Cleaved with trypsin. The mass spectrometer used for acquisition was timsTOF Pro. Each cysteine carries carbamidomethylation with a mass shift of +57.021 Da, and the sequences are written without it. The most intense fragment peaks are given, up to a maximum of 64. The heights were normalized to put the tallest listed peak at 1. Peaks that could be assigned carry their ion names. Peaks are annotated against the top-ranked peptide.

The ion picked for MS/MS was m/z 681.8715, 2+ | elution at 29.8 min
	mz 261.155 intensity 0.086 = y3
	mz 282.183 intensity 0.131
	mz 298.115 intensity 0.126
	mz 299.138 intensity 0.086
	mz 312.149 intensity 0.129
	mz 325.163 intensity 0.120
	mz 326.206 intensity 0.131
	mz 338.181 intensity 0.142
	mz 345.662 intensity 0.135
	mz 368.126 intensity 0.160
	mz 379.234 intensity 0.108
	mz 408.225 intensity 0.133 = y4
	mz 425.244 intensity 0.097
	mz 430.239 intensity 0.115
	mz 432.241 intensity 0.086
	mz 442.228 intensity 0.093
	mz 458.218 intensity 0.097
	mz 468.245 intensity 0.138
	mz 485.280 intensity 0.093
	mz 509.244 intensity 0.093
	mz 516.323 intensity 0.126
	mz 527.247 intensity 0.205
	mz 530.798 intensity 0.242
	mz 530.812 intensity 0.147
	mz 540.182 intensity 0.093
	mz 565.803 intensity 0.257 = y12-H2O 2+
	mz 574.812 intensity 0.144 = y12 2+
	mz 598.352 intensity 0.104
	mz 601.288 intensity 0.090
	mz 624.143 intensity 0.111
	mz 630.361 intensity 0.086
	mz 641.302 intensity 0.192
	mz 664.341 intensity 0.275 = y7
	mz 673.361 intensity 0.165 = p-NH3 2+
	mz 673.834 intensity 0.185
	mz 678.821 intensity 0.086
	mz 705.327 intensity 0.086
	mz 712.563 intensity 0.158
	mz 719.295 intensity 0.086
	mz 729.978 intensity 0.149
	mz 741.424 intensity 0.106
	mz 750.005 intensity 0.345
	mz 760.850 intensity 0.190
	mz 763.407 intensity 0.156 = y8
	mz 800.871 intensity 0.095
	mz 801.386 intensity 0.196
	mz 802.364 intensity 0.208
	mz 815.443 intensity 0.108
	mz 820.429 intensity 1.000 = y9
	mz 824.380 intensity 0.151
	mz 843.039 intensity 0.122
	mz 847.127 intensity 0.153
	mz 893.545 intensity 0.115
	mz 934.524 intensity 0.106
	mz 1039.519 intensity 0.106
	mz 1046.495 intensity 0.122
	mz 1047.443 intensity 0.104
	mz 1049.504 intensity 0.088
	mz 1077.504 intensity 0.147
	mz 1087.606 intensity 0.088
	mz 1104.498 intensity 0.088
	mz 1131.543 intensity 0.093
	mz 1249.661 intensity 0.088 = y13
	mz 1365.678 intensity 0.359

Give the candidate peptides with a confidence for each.
LTQSLGVGAQFGGK, probability 99%

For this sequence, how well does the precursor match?
Calculated m/z 681.8724 implies an error of -1.4 ppm.